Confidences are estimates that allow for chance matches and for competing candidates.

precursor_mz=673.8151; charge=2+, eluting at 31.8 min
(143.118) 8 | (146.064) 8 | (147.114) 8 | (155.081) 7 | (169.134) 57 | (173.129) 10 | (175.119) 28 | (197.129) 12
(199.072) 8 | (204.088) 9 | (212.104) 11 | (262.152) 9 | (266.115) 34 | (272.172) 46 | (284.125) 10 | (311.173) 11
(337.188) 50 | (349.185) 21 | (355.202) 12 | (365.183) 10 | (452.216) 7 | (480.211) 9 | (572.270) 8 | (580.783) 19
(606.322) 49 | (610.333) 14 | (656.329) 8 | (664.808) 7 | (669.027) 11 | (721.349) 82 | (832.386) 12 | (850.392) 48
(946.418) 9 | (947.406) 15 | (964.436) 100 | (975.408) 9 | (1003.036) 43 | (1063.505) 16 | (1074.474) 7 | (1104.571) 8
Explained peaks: 155.08 is GP internal, 169.13 is PV-CO internal, 175.12 is y1+, 197.13 is PV internal, 262.15 is y2+, 266.12 is b3-H2O+, 284.13 is b3+, 311.17 is PVN internal, 349.19 is y3+, 365.18 is b4-H2O+, 480.21 is b5-NH3+, 572.27 is y11-NH3++, 580.78 is y11++, 606.32 is y6+, 664.81 is p-H2O++, 721.35 is y7+, 832.39 is y8-H2O+, 850.39 is y8+, 946.42 is y9-H2O+, 947.41 is y9-NH3+, 964.44 is y9+, 1063.51 is y10+
Putative IDs: {"EGPVNEN[Deamidated]GTVSSR": "very high"}
Elemental formula: C53H87N17O24
Calculated mass: 1345.6110 Da
Error: +3.5 ppm
Intensity explained: 67%
Cleavages seen: 9 of 12
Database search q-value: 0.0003
Taxon: Bombyx mori

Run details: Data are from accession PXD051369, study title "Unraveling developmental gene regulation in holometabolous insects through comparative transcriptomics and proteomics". The sample was obtained from Bombyx mori. Sample details: material: whole animal; time: pupa, day 3 post-pupation; stage: pupa. Protease: trypsin. Acquisition details: instrument Orbitrap Exploris 480, fragmentation HCD.